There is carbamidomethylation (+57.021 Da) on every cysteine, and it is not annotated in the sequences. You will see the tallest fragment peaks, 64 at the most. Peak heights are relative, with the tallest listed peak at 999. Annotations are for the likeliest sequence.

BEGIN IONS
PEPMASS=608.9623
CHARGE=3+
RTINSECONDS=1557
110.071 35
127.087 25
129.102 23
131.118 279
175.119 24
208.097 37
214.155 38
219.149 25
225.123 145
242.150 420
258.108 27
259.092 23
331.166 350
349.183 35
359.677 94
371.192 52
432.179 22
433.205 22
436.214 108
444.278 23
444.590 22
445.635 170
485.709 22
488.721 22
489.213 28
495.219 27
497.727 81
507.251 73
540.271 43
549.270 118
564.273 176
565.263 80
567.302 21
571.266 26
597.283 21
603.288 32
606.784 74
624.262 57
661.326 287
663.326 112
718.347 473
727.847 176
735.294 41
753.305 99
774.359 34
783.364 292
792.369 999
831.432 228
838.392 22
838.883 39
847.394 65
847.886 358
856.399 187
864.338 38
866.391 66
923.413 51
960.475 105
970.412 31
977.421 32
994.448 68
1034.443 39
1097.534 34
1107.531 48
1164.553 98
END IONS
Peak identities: 175.119: y1 +R, 349.183: y3 +SS, 436.214: y4 +S, 507.251: y5 +A, 564.273: y6 +G, 661.326: y7 +P, 331.166: y7++, 718.347: y8 +G, 359.677: y8++, 831.432: y9 +L, 960.475: y10 +E, 1097.534: y11 +H, 549.270: y11++, 606.784: y12++ +D, 663.326: y13++ +L, 727.847: y14++ +E, 792.369: y15++ +E, 856.399: y16++ +Q, 571.266: y16+++, 242.150: b2 +LQ, 371.192: b3 +E, 433.205: b7++, 994.448: b8 +E, 497.727: b8++, 1107.531: b9 +L, 1164.553: b10 +G, 783.364: y15-H2O++, 847.886: y16-NH3++, 225.123: b2-NH3, 847.394: b7-H2O, 977.421: b8-NH3, 488.721: b8-H2O++, 489.213: b8-NH3++, 214.155: a2, 603.288: p-NH3+++, 258.108: internal-QE, 259.092: internal-EE, 495.219: internal-ELDH, 110.071: Imm-H
What it could be:
1. LQEELDHELGPGASSSR (very high)
Mods: none | Formula: C75H121N23O30 | Error: +0.1 ppm | Matched intensity: 81% | Bond coverage: 15 of 16 | Taxon: Homo sapiens | Neutral mass: 1823.865 Da | Stretches of unproven order: none

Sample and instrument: Source species: Homo sapiens. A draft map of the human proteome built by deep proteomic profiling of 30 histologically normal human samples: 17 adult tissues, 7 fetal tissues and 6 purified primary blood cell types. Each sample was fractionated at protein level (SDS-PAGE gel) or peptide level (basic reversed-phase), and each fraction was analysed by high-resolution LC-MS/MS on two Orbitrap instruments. Experimental condition: clinical group: histologically normal; time: adult; material: adrenal gland; extract: SDS-PAGE gel protein fractionation; method: gel fractionation, LTQ Orbitrap Velos; fraction: 21. The proteins underwent trypsin digestion. The experiment used HCD for fragmentation.